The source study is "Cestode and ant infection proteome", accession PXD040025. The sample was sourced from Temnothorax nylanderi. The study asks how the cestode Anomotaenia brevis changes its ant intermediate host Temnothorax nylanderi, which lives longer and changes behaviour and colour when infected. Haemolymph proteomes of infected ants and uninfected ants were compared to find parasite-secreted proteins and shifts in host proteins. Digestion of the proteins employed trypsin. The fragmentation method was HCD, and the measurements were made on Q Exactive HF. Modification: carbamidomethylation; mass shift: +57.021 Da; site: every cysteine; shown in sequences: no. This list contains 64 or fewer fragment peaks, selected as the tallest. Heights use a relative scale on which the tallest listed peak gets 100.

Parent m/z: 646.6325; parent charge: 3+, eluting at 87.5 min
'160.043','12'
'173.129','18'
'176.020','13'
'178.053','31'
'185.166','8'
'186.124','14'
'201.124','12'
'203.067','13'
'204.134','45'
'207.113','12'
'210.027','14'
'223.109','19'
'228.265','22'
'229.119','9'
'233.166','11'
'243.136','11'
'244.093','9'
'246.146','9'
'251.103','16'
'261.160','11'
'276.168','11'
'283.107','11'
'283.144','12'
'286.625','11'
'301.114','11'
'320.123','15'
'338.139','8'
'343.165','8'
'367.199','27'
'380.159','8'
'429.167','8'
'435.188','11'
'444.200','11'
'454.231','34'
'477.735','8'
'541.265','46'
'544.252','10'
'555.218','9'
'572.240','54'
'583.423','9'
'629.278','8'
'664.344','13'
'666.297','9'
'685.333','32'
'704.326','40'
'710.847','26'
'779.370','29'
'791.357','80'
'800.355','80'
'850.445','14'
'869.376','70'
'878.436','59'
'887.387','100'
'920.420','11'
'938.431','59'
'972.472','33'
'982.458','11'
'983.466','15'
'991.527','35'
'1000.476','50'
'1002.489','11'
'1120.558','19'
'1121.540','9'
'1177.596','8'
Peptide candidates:
  (+43.01)-NREEIDSLFSYSSYGK - 0.80
Measured neutral mass: 1936.876 Da
Labelled peaks: 887.387 is b7, 791.357 is y7, 800.355 is b6, 869.376 is b7-H2O, 938.431 is y8, 572.240 is b4, 1000.476 is b8, 541.265 is y5, 204.134 is y2, 704.326 is y6, 454.231 is y4, 972.472 is a8, 685.333 is b5, 367.199 is y3, 223.109 is int SY-CO, 173.129 is int SL-CO, 251.103 is int SY, 186.124 is y2-H2O, 203.067 is int DS, 201.124 is int SL, 982.458 is b8-H2O, 435.188 is b7-H2O 2+, 233.166 is int LF-CO, 261.160 is int LF, 286.625 is b4 2+, 243.136 is int EI, 444.200 is b7 2+, 920.420 is y8-H2O, 544.252 is a4, 555.218 is b4-NH3, 229.119 is int ID, 343.165 is b5 2+